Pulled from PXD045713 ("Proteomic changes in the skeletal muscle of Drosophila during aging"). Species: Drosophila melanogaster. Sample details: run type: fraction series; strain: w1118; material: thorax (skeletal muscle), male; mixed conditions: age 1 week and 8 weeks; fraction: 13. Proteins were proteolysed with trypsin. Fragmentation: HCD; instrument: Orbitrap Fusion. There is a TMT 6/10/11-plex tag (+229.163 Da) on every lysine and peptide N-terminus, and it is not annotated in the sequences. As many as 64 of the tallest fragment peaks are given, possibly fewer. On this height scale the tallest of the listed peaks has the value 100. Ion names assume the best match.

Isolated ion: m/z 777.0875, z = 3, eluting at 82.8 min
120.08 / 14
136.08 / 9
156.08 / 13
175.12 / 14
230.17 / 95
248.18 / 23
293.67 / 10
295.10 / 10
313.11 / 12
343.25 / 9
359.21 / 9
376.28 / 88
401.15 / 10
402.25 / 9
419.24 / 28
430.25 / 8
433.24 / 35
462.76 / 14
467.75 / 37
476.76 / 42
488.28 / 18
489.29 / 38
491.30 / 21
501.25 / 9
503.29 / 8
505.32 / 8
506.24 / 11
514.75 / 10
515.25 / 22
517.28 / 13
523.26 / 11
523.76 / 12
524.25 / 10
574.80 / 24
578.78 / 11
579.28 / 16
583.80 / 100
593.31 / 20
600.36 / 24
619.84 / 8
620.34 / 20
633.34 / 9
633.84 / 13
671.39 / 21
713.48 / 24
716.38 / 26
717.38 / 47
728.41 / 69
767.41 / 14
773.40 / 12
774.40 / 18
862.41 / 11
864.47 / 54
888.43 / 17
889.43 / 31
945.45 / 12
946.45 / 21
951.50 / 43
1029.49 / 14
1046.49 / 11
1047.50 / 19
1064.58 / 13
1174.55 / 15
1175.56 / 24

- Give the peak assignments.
  376.28,y1
491.30,y2
620.34,y3
767.41,y4
864.47,y5
951.50,y6
1064.58,y7
600.36,b4
671.39,b5
728.41,b6
433.24,b7^2
476.76,b8^2
583.80,b10^2
633.34,b11^2
467.75,b8-18^2
517.28,b9-18^2
574.80,b10-18^2
120.08,immonium F
230.17,tag ion
633.84,b11^2 iso1

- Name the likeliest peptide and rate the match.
  GLAEAGHSVDVISPFEDK [98%]